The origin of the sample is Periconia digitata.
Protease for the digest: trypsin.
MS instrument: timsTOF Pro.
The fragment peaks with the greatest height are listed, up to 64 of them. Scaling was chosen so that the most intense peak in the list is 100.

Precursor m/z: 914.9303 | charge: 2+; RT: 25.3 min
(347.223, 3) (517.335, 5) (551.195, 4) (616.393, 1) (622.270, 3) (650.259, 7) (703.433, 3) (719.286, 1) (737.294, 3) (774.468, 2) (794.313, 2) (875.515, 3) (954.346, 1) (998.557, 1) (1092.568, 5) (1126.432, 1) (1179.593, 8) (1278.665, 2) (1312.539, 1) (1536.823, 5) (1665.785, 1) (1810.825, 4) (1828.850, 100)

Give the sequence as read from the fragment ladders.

With a charge of 2+, the precursor at m/z 914.9303 amounts to 1827.846 Da as a neutral molecule.

The y series is read from the C-terminus and starts from water plus a proton (19.018):
y ion 347.223: +328.205 = a gap (residues unknown)
y ion 517.335: +170.112 = possibly A + V, or G + L/I
y ion 616.393: +99.058 = V
y ion 703.433: +87.040 = S
y ion 774.468: +71.035 = A
y ion 875.515: +101.047 = T
y ion 1092.568: +217.053 = possibly C(+57.02) + G
y ion 1179.593: +87.025 = S
y ion 1278.665: +99.072 = V
y ion 1665.785: +387.120 = a gap (residues unknown)
From the last y ion to the intact peptide (MH+): 163.07 = Y

b ladder as read from the N-terminus, with a proton (1.007) as the base:
b ion 551.195: +550.188 = a gap (residues unknown)
b ion 650.259: +99.064 = V
b ion 737.294: +87.035 = S
b ion 794.313: +57.019 = G
b ion 954.346: +160.033 = C(+57.02)
b ion 1126.432: +172.086 = possibly A + T
b ion 1312.539: +186.107 = possibly S + V

Partial sequence: Y{387.120}VSGC(cam)TASV{170.112}{328.205}.

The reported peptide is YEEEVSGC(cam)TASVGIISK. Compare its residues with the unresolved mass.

Gap 387.120 -> EEE (387.128)
Gap 170.112 -> GI (170.106)
Gap 328.205 -> ISK (328.211)
Calculated mass 1827.856 Da; observed 1827.846 Da.

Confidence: very high, 99%
Interpreted peaks:
mz,ion
347.223,y3
517.335,y5
551.195,b4
616.393,y6
622.270,a5
650.259,b5
703.433,y7
719.286,b6-H2O
737.294,b6
774.468,y8
794.313,b7
875.515,y9
954.346,b8
1092.568,y11
1126.432,b10
1179.593,y12
1278.665,y13
1312.539,b12
1665.785,y16
1828.850,prec